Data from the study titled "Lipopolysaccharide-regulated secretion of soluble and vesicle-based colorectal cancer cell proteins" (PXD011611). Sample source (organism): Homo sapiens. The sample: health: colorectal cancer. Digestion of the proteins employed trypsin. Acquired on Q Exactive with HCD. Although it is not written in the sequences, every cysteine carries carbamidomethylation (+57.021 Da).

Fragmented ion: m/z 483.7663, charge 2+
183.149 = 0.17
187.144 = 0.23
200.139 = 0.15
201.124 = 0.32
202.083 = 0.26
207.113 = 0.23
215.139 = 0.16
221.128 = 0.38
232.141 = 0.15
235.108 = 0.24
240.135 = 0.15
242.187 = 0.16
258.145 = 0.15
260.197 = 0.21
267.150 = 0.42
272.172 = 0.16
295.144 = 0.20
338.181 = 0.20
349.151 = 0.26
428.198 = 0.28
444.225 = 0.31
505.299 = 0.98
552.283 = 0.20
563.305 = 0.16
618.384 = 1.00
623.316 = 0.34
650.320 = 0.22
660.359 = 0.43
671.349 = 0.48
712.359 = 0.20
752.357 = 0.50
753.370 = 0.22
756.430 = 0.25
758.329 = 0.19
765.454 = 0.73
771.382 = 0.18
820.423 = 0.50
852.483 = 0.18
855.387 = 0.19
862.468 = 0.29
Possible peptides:
#1 NSFISSALK	99%
Modified residues: none
Molecular formula: C43H71N11O14
Calculated monoisotopic mass: 965.5182 Da
Mass error: -0.2 ppm
Bonds covered: 6 of 8
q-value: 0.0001
Source protein: Membrane-bound transcription factor site-1 protease (MBTPS1, Q14703)
Species: Homo sapiens
Neutral mass: 965.518 Da
Order taken from the database: S5-A7
Ions assigned: y2 at 260.197, y5 at 505.299, y6 at 618.384, y7 at 765.454, y8 at 852.483, b2 at 202.083, b3 at 349.151, b8 at 820.423, y2-18 at 242.187, y4-17^2+ at 201.124, b4-18 at 444.225